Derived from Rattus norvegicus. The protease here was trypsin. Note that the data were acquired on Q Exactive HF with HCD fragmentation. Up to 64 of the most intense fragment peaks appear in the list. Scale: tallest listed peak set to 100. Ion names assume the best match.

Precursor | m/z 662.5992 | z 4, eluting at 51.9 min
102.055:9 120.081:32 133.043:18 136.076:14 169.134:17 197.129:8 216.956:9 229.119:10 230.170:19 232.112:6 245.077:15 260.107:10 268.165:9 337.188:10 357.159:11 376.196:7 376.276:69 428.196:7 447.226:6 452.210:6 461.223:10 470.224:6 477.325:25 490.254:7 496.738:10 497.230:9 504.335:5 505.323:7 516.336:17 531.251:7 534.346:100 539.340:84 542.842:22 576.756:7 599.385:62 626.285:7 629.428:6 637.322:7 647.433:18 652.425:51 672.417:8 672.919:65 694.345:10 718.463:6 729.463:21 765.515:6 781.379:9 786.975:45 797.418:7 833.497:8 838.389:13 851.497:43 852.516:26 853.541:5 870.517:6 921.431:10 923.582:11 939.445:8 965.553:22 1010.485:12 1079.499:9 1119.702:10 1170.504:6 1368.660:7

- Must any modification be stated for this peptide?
  Yes. Reportable: a TMT 6/10/11-plex tag on the N-terminus, carbamidomethylation on C9, carbamidomethylation on C12 and a TMT 6/10/11-plex tag on K20.

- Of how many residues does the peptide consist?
  It contains 20 residues.

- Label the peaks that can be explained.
  y1 at 376.28, y2 at 539.34, y3 at 652.43, y4 at 765.52, y6 at 923.58, y8 at 1119.70, b2 at 490.25, b3 at 637.32, b4 at 694.35, b5 at 781.38, b6 at 838.39, b7 at 939.45, b8 at 1010.49, b9 at 1170.50, b11 at 1368.66, b7-H2O at 921.43, internal-PVA at 268.17, internal-VC[Carbamidomethyl]P at 357.16, internal-C[Carbamidomethyl]PVA at 428.20, Imm-E at 102.06, Imm-F at 120.08, Imm-C(cam) at 133.04, Imm-Y at 136.08, cleaved tag at 230.17

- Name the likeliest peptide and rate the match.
  [TMT6plex]-EMFGSGTAC[Carbamidomethyl]VVC[Carbamidomethyl]PVASILYK[TMT6plex]
Assignment confidence: 99%
Likely co-fragmented peptide: [TMT6plex]-EK[TMT6plex]APSIIFIDELDAIGTK[TMT6plex], charge 4, m/z 662.65; its peaks: y2 at 477.33, y3 at 534.35, y4 at 647.43, y5 at 718.46, y6 at 833.50